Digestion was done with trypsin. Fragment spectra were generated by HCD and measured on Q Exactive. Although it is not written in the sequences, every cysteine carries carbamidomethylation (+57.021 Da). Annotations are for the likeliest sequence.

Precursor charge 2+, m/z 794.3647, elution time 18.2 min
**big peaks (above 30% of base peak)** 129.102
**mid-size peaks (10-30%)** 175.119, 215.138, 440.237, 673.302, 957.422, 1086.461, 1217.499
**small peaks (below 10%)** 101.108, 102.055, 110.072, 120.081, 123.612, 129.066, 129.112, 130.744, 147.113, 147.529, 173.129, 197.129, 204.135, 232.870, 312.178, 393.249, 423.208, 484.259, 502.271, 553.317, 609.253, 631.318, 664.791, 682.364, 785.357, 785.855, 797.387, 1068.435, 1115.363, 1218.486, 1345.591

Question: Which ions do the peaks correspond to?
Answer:
y1 +R: 175.119
y2 +H: 312.178
y3 +Q: 440.237
y4 +I: 553.317
y5 +E: 682.364
y6 +D: 797.387
y7 +C: 957.422
y8 +E: 1086.461
y9 +M: 1217.499
y9²⁺: 609.253
y10 +K: 1345.591
y10²⁺: 673.302
b4: 502.271
b5 +E: 631.318
y3-NH3: 423.208
y8-H2O: 1068.435
y10-NH3²⁺: 664.791
b4-H2O: 484.259
a1: 102.055
a2: 215.138
parent-H2O²⁺: 785.357
parent-NH3²⁺: 785.855
imm(K): 101.108
imm(H): 110.072
imm(R): 129.112

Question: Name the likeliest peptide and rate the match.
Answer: EIKMECDEIQHR
Certainty: 0.99

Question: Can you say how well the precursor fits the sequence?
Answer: With a calculated m/z of 794.3663, the error comes to -2.1 ppm.

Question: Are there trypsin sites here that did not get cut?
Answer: 1 left uncut: after K3.